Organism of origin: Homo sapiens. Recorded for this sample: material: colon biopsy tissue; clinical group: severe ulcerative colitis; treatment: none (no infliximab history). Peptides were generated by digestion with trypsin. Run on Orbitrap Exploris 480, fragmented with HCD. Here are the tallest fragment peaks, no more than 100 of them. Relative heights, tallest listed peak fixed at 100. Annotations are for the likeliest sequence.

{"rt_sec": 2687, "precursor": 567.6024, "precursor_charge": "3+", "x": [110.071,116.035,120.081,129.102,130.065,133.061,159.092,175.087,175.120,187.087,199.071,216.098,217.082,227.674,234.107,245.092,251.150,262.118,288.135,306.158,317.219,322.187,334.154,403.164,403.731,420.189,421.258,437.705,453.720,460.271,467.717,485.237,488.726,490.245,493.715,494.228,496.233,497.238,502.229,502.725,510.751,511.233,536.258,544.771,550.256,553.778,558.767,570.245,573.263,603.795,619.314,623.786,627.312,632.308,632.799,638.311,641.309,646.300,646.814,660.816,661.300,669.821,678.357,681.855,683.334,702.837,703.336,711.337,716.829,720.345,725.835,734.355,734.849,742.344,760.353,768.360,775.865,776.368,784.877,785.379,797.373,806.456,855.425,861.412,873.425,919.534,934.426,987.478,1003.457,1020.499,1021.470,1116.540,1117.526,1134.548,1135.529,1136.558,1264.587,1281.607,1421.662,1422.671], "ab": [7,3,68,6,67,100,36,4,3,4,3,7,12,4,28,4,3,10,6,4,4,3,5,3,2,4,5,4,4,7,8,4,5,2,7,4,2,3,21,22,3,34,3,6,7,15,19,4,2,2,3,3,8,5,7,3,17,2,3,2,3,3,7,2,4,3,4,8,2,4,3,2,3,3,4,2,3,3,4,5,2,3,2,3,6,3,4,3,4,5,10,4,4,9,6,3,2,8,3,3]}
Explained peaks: [(133.06, "y1 +N"), (234.11, "y2 +T"), (420.19, "y3 +W"), (720.35, "y13 2+"), (262.12, "b2 +FN"), (570.25, "b6"), (683.33, "b7 +I"), (797.37, "b8 +N"), (934.43, "b9 +H"), (467.72, "b9 2+"), (1021.47, "b10 +S"), (511.23, "b10 2+"), (1134.55, "b11 +I"), (1281.61, "b12 +F"), (641.31, "b12 2+"), (734.36, "b13 2+ +W"), (784.88, "b14 2+ +T"), (116.04, "y1-NH3"), (216.10, "y2-H2O"), (217.08, "y2-NH3"), (403.16, "y3-NH3"), (1421.66, "y13-H2O"), (1422.67, "y13-NH3"), (711.34, "y13-H2O 2+"), (768.36, "y14-H2O 2+"), (245.09, "b2-NH3"), (1003.46, "b10-H2O"), (502.23, "b10-H2O 2+"), (502.73, "b10-NH3 2+"), (1116.54, "b11-H2O"), (1117.53, "b11-NH3"), (558.77, "b11-H2O 2+"), (1264.59, "b12-NH3"), (632.31, "b12-H2O 2+"), (632.80, "b12-NH3 2+"), (725.84, "b13-NH3 2+"), (775.87, "b14-H2O 2+"), (776.37, "b14-NH3 2+"), (251.15, "int. HI"), (288.14, "int. WT"), (306.16, "int. FW-CO"), (334.15, "int. FW"), (110.07, "imm H"), (120.08, "imm F"), (159.09, "imm W"), (785.38, "b14 2+ M+1")]
Interpretation: FNGGGHINHSIFWTN
Probability correct: 99%
Not ruled out: none found
Calculated monoisotopic mass: 1699.7855 Da
Intensity explained: 65%
Bond coverage: 10 of 14
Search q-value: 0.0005
From protein: Superoxide dismutase [Mn], mitochondrial (SOD2, P04179)
Position in protein: 90-104
Cleavage: one end was not made by the enzyme